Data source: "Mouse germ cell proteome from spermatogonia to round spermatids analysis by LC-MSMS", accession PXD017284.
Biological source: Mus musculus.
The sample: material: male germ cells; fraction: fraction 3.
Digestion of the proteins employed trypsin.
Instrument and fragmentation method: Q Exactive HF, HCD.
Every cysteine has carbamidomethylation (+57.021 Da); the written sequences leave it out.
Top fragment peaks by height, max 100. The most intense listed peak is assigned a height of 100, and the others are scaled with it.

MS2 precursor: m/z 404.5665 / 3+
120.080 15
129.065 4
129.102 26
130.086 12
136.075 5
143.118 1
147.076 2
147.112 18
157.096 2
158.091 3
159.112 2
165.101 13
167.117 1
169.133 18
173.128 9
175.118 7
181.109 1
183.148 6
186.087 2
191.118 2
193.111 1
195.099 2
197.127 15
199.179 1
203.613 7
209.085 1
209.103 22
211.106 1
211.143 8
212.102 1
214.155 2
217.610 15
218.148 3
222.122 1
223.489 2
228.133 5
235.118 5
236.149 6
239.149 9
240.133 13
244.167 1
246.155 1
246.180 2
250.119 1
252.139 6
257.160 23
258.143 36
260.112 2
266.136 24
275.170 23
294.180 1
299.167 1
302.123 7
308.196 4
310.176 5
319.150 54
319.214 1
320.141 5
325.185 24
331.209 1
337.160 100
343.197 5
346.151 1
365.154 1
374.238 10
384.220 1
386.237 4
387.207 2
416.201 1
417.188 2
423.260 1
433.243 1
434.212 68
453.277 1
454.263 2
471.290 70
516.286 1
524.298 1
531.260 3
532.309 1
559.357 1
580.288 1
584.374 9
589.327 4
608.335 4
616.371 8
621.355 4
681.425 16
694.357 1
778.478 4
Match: HAQPPPLPVQK, confident, 99%
Molecular formula: C56H90N16O14
Mass error: -3.8 ppm
Backbone bonds with an ion: 9 of 10
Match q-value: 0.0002
Protein: SR-related and CTD-associated factor 8 (Scaf8, Q6DID3)
Position in protein: 1219-1229
Residues whose order the peaks leave open: H1-A2
Peak labels: 129.102 y_1-H2O; 130.086 y_1-NH3; 147.112 y_1; 169.133 int PV-CO; 181.109 a_2; 183.148 int PL-CO; 197.127 int PV; 209.103 b_2; 211.143 int PL; 217.610 b_4++; 228.133 int VQ; 236.149 y_4++; 257.160 y_2-H2O; 258.143 y_2-NH3; 266.136 b_5++; 275.170 y_2; 308.196 int PPL; 319.150 b_3-H2O; 325.185 int PVQ; 337.160 b_3; 374.238 y_3; 416.201 b_4-H2O; 417.188 b_4-NH3; 434.212 b_4; 453.277 y_4-H2O; 454.263 y_4-NH3; 471.290 y_4; 531.260 b_5; 584.374 y_5; 681.425 y_6; 778.478 y_7